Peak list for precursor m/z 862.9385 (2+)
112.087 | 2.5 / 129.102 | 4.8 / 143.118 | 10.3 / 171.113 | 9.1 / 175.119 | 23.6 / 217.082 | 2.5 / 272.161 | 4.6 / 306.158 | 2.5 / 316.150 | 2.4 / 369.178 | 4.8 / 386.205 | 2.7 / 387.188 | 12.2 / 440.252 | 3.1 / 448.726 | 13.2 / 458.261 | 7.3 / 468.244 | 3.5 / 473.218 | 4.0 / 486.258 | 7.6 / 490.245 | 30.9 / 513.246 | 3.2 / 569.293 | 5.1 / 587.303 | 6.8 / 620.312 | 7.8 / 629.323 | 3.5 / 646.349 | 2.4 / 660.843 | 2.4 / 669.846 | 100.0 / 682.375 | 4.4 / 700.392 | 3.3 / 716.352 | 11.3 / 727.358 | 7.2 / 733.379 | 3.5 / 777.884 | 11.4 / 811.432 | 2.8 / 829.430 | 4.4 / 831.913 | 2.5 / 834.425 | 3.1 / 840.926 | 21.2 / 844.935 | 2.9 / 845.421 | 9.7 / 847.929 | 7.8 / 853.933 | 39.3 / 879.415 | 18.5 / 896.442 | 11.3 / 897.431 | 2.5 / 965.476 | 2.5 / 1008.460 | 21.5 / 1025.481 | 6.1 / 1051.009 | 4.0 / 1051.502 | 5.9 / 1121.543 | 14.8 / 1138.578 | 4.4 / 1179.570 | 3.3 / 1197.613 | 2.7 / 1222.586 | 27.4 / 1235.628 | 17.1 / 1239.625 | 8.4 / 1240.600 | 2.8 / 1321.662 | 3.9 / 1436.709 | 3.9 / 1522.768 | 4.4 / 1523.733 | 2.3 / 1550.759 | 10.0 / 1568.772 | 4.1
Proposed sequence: GLTDVTLEYSRPSMR (near certain, 99%)
Molecular formula: C73H121N21O25S | Monoisotopic mass: 1723.8563 Da | Explained intensity: 85% | Backbone bonds with an ion: 13 of 14 | Protein match: Uncharacterized protein (Celly_3159, F0RE21) | Taxon: Cellulophaga lytica | Measured neutral mass: 1723.862 Da | Peptide ends: one end was not made by the enzyme
Ions assigned:
112.087 → R-NH3 immonium
143.118 → a2
171.113 → b2
175.119 → y1
217.082 → int(TD)
272.161 → b3
306.158 → y2
316.150 → int(TDV)
369.178 → b4-H2O
387.188 → b4
448.726 → y7^2
458.261 → a5
468.244 → b5-H2O
473.218 → y4-NH3
486.258 → b5
490.245 → y4
513.246 → y8^2
569.293 → b6-H2O
587.303 → b6
620.312 → y10^2
629.323 → y5-NH3
646.349 → y5
660.843 → y11-H2O^2
669.846 → y11^2
682.375 → b7-H2O
700.392 → b7
716.352 → y6-NH3
727.358 → y12^2
733.379 → y6
777.884 → y13^2
829.430 → b8
834.425 → y14^2
853.933 → precursor-H2O^2
879.415 → y7-NH3
896.442 → y7
1008.460 → y8-NH3
1025.481 → y8
1121.543 → y9-NH3
1138.578 → y9
1222.586 → y10-NH3
1235.628 → b11
1239.625 → y10
1321.662 → y11-NH3
1522.768 → a14
1550.759 → b14

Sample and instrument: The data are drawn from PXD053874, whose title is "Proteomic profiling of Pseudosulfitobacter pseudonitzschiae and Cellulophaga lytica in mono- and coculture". Organisms in this study: Cellulophaga lytica and Pseudosulfitobacter pseudonitzschiae. Cells harvested from RMAR agar plates, lysed in SDS/DTT buffer by sonication, digested using protein aggregation capture on microparticles; nano-LC (nLC1000) Orbitrap Exploris 480 data-dependent MS/MS, label-free quantification with MaxQuant. Conditions of this sample: material: cells from agar colonies; medium: RMAR agar (1.2% agar). Proteolysis was carried out with trypsin. Mass spectrometer Orbitrap Exploris 480, fragmentation HCD.